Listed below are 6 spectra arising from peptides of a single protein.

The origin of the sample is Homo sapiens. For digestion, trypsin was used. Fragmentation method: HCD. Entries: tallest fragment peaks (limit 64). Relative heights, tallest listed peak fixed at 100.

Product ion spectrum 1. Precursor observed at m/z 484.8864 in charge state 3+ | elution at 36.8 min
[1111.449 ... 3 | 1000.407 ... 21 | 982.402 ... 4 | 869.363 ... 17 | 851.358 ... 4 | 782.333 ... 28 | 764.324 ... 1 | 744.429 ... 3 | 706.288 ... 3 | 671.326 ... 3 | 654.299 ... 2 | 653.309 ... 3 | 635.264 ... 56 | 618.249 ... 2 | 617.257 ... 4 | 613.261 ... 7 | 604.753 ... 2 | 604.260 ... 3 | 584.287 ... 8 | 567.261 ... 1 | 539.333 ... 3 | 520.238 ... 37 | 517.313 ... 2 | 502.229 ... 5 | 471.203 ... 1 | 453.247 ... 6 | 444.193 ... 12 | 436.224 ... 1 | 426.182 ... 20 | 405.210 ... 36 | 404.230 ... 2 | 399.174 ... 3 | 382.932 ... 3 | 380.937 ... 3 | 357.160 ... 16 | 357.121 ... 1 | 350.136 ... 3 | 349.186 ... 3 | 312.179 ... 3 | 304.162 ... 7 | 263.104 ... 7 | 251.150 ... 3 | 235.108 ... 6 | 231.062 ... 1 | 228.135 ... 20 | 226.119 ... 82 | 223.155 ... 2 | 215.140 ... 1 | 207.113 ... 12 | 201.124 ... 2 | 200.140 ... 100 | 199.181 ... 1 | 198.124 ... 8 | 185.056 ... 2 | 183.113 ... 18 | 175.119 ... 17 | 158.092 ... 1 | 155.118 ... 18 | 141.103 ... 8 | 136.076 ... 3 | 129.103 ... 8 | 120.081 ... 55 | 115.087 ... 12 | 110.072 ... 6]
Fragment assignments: 120.081 imm F, 158.092 y1-NH3, 175.119 y1, 198.124 internal PQ-CO, 200.140 a2, 207.113 internal SF-CO, 226.119 internal PQ, 228.135 b2, 231.062 internal DD, 235.108 internal SF, 263.104 internal FD, 304.162 y2, 350.136 internal SFD, 357.160 internal PQM, 405.210 y3, 426.182 y7-H2O^2, 436.224 b4-NH3, 444.193 internal PQMS, 453.247 b4, 502.229 y4-H2O, 520.238 y4, 567.261 b5-NH3, 584.287 b5, 604.260 y10-H2O^2, 604.753 y10-NH3^2, 613.261 y10^2, 617.257 y5-H2O, 635.264 y5, 653.309 b6-H2O, 654.299 b6-NH3, 671.326 b6, 706.288 internal PQMSFD, 764.324 y6-H2O, 782.333 y6, 851.358 y7-H2O, 869.363 y7, 982.402 y8-H2O, 1000.407 y8
Best hit: NIPQMSFDDTER (confidence 99%)

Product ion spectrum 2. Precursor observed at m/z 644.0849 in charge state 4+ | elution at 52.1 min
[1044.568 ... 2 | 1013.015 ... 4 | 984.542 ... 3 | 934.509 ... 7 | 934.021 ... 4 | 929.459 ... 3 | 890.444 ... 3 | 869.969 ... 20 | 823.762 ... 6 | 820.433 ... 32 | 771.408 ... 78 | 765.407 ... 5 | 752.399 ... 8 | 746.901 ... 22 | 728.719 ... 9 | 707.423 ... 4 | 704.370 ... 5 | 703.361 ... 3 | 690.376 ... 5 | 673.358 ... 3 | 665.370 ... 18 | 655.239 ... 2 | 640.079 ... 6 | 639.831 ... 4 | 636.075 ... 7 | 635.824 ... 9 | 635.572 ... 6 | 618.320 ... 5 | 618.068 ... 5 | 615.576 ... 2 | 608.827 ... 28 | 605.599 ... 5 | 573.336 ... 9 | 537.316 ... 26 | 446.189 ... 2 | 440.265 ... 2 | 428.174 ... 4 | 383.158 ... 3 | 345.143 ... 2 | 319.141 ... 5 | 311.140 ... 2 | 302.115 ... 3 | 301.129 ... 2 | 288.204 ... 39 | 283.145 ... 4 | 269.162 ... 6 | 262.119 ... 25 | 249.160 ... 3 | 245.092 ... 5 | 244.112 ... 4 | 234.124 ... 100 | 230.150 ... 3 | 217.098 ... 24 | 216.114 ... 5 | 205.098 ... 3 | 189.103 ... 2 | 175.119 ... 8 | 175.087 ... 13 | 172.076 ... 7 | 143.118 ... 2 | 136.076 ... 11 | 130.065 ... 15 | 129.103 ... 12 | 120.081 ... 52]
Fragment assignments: 120.081 imm F, 136.076 imm Y, 175.119 y1, 205.098 internal FG, 230.150 internal TK, 234.124 a2, 244.112 b2-H2O, 245.092 b2-NH3, 262.119 b2, 283.145 internal FY-CO, 288.204 y2, 301.129 b3-H2O, 302.115 b3-NH3, 311.140 internal FY, 319.141 b3, 345.143 internal GADT, 608.827 y10^2, 615.576 y21^4, 639.831 precursor-NH3^4, 640.079 precursor-NH3^4 iso1, 665.370 y11^2, 690.376 y17^3, 704.370 y5, 728.719 y18^3, 746.901 y12^2, 752.399 y19^3, 771.408 y20^3, 820.433 y13^2, 869.969 y14^2, 890.444 y7, 934.021 y15^2, 984.542 y16^2
Best hit: NFGADTTKVFYIGLRGEWTELR (confidence 99%)

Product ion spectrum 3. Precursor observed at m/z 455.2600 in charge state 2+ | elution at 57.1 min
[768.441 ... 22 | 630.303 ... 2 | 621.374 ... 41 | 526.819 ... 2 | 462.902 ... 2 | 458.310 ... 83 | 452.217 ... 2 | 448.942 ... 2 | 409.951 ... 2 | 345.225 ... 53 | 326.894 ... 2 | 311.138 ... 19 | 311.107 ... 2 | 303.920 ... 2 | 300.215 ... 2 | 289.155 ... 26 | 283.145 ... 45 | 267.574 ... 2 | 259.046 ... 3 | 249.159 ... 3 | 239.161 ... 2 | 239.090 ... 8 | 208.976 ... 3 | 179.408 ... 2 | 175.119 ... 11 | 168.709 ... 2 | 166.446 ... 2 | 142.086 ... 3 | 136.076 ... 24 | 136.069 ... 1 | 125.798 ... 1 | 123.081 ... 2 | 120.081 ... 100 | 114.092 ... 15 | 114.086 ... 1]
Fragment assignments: 114.092 a1, 120.081 imm F, 136.076 imm Y, 142.086 b1, 175.119 y1, 283.145 internal FY-CO, 289.155 b2, 311.138 internal FY, 345.225 y3, 452.217 b3, 458.310 y4, 621.374 y5, 768.441 y6
Best hit: [Acetyl]-VFYIGLR (confidence 90%)

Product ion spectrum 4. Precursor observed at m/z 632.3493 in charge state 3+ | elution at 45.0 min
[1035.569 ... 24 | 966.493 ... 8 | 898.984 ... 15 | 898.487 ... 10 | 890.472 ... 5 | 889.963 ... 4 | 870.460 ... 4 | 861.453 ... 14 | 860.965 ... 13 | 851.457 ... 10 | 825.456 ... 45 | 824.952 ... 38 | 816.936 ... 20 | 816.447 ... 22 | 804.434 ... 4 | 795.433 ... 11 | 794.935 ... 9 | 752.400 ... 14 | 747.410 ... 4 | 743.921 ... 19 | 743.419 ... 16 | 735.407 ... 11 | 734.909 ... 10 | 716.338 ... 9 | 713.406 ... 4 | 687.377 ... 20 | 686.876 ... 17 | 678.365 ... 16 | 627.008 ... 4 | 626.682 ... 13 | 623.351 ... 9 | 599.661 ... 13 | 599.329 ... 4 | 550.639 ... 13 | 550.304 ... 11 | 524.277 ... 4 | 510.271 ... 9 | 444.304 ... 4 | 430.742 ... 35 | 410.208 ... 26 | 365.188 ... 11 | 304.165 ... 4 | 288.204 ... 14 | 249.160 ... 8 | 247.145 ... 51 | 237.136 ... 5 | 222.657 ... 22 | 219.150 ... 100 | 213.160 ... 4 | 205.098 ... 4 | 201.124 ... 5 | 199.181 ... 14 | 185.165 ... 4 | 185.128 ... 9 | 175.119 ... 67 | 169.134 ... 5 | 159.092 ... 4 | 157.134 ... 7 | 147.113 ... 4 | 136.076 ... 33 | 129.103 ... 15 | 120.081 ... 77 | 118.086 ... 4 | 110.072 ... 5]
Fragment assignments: 120.081 imm F, 136.076 imm Y, 159.092 imm W, 175.119 y1, 219.150 a2, 222.657 y3^2, 247.145 b2, 410.208 b3, 430.742 y6^2, 444.304 y3, 550.304 y13^3, 550.639 y13^3 iso1, 599.329 y14^3, 678.365 y11-NH3^2, 686.876 y11^2, 687.377 y11^2 iso1, 734.909 y12-NH3^2, 735.407 y12-NH3^2 iso1, 743.419 y12^2, 743.921 y12^2 iso1, 824.952 y13^2, 825.456 y13^2 iso1, 860.965 b14^2, 898.487 y14^2, 898.984 y14^2 iso1, 1035.569 b9
Best hit: VFYIGLRGEWTELRR (confidence 99%)

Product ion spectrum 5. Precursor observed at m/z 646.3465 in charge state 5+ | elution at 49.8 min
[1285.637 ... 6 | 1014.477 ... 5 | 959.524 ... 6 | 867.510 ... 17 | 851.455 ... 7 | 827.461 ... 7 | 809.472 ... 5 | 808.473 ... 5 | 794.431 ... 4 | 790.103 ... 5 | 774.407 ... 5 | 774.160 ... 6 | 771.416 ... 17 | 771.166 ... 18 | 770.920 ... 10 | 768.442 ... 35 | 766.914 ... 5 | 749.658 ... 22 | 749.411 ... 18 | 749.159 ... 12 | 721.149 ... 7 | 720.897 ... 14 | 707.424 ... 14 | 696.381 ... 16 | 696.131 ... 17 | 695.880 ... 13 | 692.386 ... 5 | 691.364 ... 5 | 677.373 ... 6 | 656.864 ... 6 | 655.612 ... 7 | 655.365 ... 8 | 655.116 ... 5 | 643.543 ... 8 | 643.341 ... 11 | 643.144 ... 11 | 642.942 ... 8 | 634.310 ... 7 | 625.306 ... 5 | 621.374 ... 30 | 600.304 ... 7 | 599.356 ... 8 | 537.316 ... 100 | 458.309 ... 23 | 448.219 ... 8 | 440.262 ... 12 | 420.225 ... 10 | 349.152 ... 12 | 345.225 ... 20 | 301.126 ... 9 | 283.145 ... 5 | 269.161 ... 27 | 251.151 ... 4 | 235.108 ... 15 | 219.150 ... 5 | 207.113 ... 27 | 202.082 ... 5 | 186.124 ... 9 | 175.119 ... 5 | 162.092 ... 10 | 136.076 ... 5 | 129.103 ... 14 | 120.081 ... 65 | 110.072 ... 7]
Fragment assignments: 110.072 imm H, 120.081 imm F, 136.076 imm Y, 175.119 y1, 202.082 internal SN, 207.113 a2, 235.108 b2, 251.151 internal HL, 345.225 y3, 349.152 b3, 420.225 a4, 448.219 b4, 458.309 y4, 599.356 y10^2, 621.374 y5, 642.942 precursor-NH3^5, 643.144 precursor-NH3^5 iso1, 643.341 precursor-NH3^5 iso2, 643.543 precursor-NH3^5 iso3, 656.864 y11^2, 677.373 y18^3, 692.386 y12^2, 720.897 y13^2, 768.442 y6, 794.431 y14^2, 827.461 y22^3, 851.455 y15^2, 867.510 y7
Best hit: FSNVYHLSIHISKNFGADTTKVFYIGLR (confidence 99%)

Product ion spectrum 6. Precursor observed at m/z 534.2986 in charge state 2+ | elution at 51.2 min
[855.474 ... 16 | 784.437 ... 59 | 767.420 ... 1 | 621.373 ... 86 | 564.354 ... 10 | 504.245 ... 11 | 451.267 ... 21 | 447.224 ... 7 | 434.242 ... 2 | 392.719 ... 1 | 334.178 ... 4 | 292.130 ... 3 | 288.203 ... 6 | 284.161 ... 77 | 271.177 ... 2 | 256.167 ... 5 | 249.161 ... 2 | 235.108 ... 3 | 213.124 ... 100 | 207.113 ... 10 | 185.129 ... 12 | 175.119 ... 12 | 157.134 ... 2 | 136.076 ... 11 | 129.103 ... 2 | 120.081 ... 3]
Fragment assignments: 136.076 imm Y, 175.119 y1, 185.129 a2, 207.113 internal AY-CO, 213.124 b2, 235.108 internal AY, 256.167 a3, 271.177 y2-NH3, 284.161 b3, 288.203 y2, 292.130 internal AYG, 334.178 internal YGL, 392.719 y6^2, 434.242 y3-NH3, 447.224 b4, 451.267 y3, 504.245 b5, 564.354 y4, 621.373 y5, 784.437 y6, 855.474 y7
Best hit: [Acetyl]-GLAYGLYLR (confidence 99%)

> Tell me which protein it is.
PITH domain-containing protein 1 (PITHD1, Q9GZP4).

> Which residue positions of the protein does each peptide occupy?
GLAYGLYLR (26-34), NIPQMSFDDTER (110-121), FSNVYHLSIHISKNFGADTTKVFYIGLR (146-173), NFGADTTKVFYIGLRGEWTELR (159-180), VFYIGLR (167-173), VFYIGLRGEWTELRR (167-181).

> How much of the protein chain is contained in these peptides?
57 of 211 residues; coverage 27%.